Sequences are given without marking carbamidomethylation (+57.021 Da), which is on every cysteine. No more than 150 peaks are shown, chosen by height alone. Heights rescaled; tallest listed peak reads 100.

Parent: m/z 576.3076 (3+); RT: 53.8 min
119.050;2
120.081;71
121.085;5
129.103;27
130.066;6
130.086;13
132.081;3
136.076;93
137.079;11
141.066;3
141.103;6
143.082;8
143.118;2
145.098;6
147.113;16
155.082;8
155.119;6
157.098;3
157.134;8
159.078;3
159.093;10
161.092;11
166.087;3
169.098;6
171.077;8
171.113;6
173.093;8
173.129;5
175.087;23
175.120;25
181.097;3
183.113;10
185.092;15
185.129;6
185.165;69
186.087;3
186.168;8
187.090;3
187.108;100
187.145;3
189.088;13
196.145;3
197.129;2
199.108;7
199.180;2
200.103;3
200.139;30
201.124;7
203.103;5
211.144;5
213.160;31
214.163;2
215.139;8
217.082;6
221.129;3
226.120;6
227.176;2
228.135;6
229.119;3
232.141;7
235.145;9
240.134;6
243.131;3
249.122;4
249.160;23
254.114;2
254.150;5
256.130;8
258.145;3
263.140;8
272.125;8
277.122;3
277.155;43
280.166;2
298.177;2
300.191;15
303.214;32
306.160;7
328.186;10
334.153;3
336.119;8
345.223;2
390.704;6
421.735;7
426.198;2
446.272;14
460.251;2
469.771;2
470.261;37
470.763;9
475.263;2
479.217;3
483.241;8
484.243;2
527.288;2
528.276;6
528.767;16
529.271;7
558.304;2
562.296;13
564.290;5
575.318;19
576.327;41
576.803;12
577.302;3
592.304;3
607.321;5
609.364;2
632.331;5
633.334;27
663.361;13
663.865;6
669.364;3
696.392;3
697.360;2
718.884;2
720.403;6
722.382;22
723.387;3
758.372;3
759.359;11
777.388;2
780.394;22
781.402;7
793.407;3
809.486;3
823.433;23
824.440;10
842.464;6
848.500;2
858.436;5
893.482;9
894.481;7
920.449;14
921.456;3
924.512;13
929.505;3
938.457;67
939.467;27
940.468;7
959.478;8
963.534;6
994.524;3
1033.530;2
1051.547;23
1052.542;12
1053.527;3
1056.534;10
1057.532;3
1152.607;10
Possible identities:
  STTTALTGTLFASGDKR, probability 90%
Molecular formula: C73H123N21O27
Mass error: +6.5 ppm
Intensity explained: 19%
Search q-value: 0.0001
Protein: UDP-N-acetylmuramoylalanine--D-glutamate ligase (murD, Q1D0S8)
Location: 123-139
Residues whose order the peaks leave open: S1-T2, T3-L6, G14-D15
Fragment assignments: 120.08 imm. F; 121.09 imm. F iso1; 161.09 a2; 171.08 b2-H2O; 175.12 y1; 189.09 b2; 272.13 b3-H2O; 303.21 y2; 390.70 y7++; 475.26 y4; 562.30 y5; 633.33 y6; 780.39 y7; 781.40 y7 iso1; 893.48 y8; 894.48 y8 iso1; 929.51 b10-H2O; 994.52 y9; 1033.53 y10-H2O; 1051.55 y10; 1052.54 y10 iso1; 1152.61 y11
Further peaks fit a co-eluting peptide: VLDTFETIGR (2+), giving 213.16 b2; 232.14 y2; 328.19 b3; 345.22 y3; 446.27 y4; 575.32 y5; 722.38 y6; 823.43 y7; 938.46 y8

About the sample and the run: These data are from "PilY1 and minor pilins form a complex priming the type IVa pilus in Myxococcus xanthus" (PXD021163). This sample is of Myxococcus xanthus DK 1622 origin. Sample conditions: strain: DK1622 derivative. The digesting enzyme was trypsin. Data were collected on Q Exactive.